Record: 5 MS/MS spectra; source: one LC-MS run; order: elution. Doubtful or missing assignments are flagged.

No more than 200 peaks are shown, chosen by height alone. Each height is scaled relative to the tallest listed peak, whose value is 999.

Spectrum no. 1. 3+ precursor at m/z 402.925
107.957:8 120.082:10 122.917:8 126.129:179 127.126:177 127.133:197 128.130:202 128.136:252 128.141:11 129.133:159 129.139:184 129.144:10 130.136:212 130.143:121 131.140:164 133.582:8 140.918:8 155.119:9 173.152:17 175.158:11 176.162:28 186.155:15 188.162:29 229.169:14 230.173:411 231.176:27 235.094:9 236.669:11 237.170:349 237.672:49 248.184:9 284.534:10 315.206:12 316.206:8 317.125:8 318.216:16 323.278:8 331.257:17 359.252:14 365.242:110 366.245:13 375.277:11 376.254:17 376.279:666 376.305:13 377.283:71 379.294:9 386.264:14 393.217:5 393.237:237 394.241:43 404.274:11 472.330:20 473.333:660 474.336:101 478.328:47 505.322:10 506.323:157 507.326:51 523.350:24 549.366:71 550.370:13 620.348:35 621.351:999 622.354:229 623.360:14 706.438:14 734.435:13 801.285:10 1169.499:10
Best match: no peptide assigned

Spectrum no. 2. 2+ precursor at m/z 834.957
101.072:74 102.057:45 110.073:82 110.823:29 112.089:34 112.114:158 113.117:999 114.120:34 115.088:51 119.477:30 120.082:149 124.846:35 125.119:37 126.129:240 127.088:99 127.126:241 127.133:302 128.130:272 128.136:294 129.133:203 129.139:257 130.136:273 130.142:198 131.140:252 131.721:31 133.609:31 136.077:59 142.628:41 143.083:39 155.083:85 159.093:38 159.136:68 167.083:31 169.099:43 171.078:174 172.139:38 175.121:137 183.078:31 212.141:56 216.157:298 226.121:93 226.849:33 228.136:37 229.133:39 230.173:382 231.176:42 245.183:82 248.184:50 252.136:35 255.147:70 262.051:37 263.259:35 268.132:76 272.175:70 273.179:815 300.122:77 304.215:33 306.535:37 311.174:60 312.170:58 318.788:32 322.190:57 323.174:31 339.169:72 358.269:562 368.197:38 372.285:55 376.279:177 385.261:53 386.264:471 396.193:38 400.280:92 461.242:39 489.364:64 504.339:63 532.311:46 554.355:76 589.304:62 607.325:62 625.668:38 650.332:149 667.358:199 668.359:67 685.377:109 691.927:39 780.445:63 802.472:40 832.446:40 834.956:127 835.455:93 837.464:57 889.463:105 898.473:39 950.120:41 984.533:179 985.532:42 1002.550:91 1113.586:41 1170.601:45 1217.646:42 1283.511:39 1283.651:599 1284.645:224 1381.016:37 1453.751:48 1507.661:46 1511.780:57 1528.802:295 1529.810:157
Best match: not identified

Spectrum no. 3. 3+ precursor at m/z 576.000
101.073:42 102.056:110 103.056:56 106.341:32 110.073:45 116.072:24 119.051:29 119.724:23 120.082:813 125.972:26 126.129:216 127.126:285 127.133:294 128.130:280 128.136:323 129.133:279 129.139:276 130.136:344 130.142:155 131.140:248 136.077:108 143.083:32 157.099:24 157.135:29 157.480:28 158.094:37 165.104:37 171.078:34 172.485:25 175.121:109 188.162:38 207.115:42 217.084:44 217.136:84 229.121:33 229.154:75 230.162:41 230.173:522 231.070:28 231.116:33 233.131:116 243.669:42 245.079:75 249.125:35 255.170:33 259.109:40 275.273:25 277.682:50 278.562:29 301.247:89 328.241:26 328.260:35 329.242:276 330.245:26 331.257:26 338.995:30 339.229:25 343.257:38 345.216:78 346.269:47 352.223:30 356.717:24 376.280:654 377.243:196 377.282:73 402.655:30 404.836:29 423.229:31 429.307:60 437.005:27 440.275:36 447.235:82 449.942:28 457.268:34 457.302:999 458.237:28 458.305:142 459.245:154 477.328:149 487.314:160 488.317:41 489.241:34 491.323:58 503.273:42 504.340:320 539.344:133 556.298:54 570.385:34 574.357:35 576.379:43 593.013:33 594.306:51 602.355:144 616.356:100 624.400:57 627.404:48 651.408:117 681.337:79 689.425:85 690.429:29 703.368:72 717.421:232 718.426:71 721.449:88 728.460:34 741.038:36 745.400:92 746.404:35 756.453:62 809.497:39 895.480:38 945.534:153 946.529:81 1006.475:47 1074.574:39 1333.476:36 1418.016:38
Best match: no reliable match

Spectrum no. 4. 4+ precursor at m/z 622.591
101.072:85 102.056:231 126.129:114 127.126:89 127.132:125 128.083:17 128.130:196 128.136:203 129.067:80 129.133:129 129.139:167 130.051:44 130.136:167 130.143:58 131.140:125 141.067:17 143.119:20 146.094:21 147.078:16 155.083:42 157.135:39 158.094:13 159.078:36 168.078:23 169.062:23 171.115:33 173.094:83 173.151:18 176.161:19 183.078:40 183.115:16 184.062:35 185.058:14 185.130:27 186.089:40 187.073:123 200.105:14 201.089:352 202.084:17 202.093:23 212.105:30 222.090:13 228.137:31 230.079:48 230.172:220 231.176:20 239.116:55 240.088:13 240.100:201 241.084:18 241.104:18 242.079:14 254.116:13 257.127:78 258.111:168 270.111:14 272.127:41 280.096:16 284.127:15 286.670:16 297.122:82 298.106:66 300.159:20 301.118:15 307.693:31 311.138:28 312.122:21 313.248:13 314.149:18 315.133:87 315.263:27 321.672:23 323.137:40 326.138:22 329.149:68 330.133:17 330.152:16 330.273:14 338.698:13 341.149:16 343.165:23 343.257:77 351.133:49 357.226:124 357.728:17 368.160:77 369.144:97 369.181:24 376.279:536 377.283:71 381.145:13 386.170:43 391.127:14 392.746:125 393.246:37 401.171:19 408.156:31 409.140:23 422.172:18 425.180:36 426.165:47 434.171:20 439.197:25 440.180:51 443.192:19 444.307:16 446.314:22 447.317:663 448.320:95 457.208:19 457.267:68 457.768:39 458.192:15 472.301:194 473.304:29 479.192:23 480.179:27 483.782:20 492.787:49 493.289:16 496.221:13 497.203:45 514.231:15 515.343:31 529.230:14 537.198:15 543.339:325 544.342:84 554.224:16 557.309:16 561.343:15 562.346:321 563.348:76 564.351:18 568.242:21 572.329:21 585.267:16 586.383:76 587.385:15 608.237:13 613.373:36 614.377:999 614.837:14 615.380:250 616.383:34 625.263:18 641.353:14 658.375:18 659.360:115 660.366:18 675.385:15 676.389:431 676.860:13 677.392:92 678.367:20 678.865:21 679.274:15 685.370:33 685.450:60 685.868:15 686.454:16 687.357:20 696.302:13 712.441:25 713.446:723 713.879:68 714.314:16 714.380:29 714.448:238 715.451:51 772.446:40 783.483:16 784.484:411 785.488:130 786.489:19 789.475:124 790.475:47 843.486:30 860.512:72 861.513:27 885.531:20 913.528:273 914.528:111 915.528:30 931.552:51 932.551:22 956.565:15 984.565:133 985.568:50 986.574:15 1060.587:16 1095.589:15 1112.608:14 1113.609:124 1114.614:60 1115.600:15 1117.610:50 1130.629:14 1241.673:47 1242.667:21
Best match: no peptide assigned

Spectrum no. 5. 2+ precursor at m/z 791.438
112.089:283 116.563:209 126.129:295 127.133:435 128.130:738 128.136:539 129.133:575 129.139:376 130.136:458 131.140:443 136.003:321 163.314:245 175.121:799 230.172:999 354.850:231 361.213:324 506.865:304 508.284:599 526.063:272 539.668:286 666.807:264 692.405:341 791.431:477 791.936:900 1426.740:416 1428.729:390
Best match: (tmt)-MFLAALESSLDR
Posterior probability: 0.80
Peak annotations: reporter 126.13 | reporter 127.13 | reporter 128.13 | reporter 128.14 | reporter 129.13 | reporter 129.14 | reporter 130.14 | reporter 131.14 | y1 175.12 | tag ion 230.17 | b1 361.21 | b2 508.28 | b4 692.41 | precursor++ 791.43 | precursor++ isotope 791.94

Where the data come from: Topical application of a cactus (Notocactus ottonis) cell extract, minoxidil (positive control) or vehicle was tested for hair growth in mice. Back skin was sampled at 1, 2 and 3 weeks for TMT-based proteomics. Recorded for this sample: organism: Mus musculus; material: skin; treatment: vehicle (propylene glycol, ethanol, water); time: 1 week; fraction: 4. Digestion protease: trypsin. Spectra were acquired by HCD fragmentation; the instrument was Q Exactive.